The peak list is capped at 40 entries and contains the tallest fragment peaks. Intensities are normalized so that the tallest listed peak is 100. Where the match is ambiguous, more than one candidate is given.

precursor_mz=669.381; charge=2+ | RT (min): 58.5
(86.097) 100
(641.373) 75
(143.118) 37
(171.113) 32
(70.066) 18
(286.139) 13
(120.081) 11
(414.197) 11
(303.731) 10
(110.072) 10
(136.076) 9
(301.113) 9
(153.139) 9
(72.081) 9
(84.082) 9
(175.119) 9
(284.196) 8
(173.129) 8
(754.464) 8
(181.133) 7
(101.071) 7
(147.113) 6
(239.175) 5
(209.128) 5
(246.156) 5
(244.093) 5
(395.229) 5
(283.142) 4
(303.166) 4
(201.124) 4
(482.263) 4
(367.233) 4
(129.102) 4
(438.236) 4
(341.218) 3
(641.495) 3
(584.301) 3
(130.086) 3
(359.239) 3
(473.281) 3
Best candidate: GILGDQLPANLAR (99%)
PTMs: none
Molecular formula: C58H100N18O18
Bond coverage: 9 of 12
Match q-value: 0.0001
From protein: ATP synthase subunit a (atpB, A0A3F3H0W0)
Protein's organism: Fructobacillus tropaeoli
Order not shown by the fragments: G1-I2, D5-Q6, P8-A9
Peak identities:
* 175.119 = y_1
* 246.156 = y_2
* 359.239 = y_3
* 473.281 = y_4
* 641.373 = y_6
* 754.464 = y_7
* 171.113 = b_2
* 284.196 = b_3
* 341.218 = b_4
* 584.301 = b_6
* 438.236 = b_5-H2O
* 143.118 = a_2
* 244.093 = int DQ
* 283.142 = int PAN
* 286.139 = int LGD
* 301.113 = int GDQ
* 414.197 = int LGDQ
* 70.066 = imm P
* 86.097 = imm L/I
* 101.071 = imm Q

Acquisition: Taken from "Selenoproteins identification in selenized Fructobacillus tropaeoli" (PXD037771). The sample derives from Fructobacillus tropaeoli. Conditions of this sample: strain: CRL 2034; material: cell-free extract; medium: MRSf; time: 24 h growth; extract: size-exclusion chromatography selenium peak fraction, trypsin digest. Proteolysis was carried out with trypsin. Data were collected with HCD fragmentation on Q Exactive HF.